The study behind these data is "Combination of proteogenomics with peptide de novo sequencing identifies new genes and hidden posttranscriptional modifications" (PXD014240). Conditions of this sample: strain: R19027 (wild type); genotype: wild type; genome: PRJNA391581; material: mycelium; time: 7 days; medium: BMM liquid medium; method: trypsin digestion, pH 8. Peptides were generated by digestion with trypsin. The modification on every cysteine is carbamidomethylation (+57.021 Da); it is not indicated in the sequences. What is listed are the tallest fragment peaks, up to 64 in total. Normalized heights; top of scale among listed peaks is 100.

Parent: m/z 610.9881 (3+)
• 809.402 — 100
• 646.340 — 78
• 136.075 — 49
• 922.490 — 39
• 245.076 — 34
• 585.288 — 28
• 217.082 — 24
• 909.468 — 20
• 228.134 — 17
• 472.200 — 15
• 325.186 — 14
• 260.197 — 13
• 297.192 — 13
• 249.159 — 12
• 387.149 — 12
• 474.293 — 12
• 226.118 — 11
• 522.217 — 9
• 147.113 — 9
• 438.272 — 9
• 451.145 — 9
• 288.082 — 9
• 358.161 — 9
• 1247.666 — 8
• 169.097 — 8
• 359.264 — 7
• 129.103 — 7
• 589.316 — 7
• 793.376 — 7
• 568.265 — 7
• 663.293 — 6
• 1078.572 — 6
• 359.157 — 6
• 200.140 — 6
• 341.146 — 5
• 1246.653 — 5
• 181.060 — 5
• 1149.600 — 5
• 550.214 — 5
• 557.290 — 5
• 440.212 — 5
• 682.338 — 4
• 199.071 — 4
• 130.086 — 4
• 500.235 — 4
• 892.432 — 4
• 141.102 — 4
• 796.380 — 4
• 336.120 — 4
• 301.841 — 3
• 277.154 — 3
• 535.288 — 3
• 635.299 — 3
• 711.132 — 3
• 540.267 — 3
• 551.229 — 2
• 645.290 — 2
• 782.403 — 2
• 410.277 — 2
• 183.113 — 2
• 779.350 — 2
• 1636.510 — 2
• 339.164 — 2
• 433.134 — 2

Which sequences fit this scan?
DELNLPAGVLYGDDVLK (very strong)

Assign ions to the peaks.
129.10 → y1-H2O
130.09 → y1-NH3
136.08 → immonium Y
141.10 → int(PA-CO)
147.11 → y1
169.10 → int(PA)
200.14 → int(LN-CO)
217.08 → a2
226.12 → int(PAG)
228.13 → int(LN)
245.08 → b2
249.16 → int(LY-CO)
260.20 → y2
277.15 → int(LY)
288.08 → int(GDD)
325.19 → int(NLP)
336.12 → int(YGD)
358.16 → b3
359.26 → y3
387.15 → int(GDDV)
438.27 → int(LNLP)
451.15 → int(YGDD)
472.20 → b4
474.29 → y4
557.29 → a5
568.27 → b5-NH3
585.29 → b5
589.32 → y5
646.34 → y6
682.34 → b6
793.38 → b8-NH3
809.40 → y7
892.43 → b9-NH3
909.47 → b9
922.49 → y8
1078.57 → y10
1149.60 → y11
1246.65 → y12

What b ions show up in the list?
b2, b3, b4, b5, b6 and b9.

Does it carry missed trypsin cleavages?
Count: 0.